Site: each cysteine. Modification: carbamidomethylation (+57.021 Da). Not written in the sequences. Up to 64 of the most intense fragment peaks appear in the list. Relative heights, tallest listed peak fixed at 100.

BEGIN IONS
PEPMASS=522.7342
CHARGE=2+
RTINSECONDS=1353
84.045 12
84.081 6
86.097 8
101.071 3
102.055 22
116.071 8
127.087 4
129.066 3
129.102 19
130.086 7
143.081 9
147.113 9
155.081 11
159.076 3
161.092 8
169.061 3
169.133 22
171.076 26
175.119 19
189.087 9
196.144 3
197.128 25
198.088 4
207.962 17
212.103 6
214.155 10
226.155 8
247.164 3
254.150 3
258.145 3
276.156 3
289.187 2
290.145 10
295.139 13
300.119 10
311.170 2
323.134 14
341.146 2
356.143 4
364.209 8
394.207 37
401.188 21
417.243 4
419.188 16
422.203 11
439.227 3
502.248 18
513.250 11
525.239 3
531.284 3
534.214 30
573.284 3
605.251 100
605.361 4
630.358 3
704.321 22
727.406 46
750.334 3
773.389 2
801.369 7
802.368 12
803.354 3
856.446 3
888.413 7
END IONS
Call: EGGPVADEDR
Probability correct: 99%
Modified residues: none | Chemical formula: C41H65N13O19 | Precursor error: +1.8 ppm | Matched intensity: 42% | Backbone bonds with an ion: 7 of 9 | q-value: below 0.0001 | Protein: Alanine--tRNA ligase (alaS, A0A9R0NV71) | Protein positions: 185-194 | Taxon: Amycolatopsis mediterranei | Order not shown by the fragments: E1-G3
Peak identities: 84.045 = E-H2O immonium, 102.055 = a(1), 159.076 = a(2), 169.061 = b(2)-H2O, 175.119 = y(1), 212.103 = internal-GGP, 254.150 = internal-GPV, 290.145 = y(2), 311.170 = internal-GGPV, 323.134 = b(4)-H2O, 341.146 = b(4), 401.188 = y(7)²⁺, 419.188 = y(3), 422.203 = b(5)-H2O, 534.214 = y(4), 605.251 = y(5), 704.321 = y(6), 801.369 = y(7)

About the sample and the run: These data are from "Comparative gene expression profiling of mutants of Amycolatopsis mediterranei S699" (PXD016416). The specimen is from Amycolatopsis mediterranei S699. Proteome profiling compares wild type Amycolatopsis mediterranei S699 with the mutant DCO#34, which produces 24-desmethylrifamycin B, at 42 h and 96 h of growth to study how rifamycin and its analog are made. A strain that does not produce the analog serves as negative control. The sample: material: cells. The digestion used trypsin. Instrument used: Q Exactive.